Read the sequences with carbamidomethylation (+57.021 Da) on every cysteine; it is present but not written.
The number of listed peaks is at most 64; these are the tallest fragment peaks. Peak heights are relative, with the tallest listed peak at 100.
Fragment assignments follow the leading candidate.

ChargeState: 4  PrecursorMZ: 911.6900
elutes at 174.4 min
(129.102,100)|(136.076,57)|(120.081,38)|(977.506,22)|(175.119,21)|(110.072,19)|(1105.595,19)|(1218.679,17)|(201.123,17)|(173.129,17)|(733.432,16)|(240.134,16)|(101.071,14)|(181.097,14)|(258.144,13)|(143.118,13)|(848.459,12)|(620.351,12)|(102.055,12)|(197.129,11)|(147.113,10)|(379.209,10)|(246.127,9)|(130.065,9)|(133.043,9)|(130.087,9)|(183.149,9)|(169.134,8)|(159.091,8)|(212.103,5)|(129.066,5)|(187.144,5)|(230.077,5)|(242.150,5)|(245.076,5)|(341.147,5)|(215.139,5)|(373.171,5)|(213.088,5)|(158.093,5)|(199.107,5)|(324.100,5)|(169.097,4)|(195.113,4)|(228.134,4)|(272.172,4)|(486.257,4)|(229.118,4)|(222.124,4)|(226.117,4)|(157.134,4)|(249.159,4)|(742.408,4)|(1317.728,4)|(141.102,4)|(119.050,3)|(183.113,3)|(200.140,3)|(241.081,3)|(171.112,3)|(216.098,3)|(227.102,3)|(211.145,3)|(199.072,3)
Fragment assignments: 175.119 y1 +R, 379.209 y3 +GF, 620.351 y5 +IQ, 733.432 y6 +I, 848.459 y7 +D, 977.506 y8 +E, 1105.595 y9 +K, 1218.679 y10 +L, 258.144 b2 +KE, 373.171 b3 +D, 486.257 b4 +I, 742.408 b6 +QK, 158.093 y1-NH3, 240.134 b2-H2O, 101.071 imm. Q, 102.055 imm. E, 120.081 imm. F, 133.043 imm. C(cam), 136.076 imm. Y
First choice: KEDIQKETVYCLN(deam)DDDETEVLKEDIIQGFR
Estimated confidence: 0.65
Alternative assignments: KEDIQKETVYCLNDDDETEVLKEDIIQGFR picked at isotope +1 (0.15)
Deamidation and a 13C precursor both add about 1 Da.
Protein's organism: Homo sapiens | Neutral mass: 3642.731 Da

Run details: The origin of the sample is Homo sapiens. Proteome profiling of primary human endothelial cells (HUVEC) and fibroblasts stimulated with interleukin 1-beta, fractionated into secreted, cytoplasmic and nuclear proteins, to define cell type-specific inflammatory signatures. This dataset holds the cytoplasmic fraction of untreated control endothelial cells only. Sample details: strain: HUVEC (primary human umbilical vein endothelial cells); material: endothelial cells; extract: cytoplasmic protein fraction; treatment: untreated control; method: Q Exactive, data-dependent acquisition, label-free. Protein cleavage by trypsin. MS/MS fragmentation: HCD.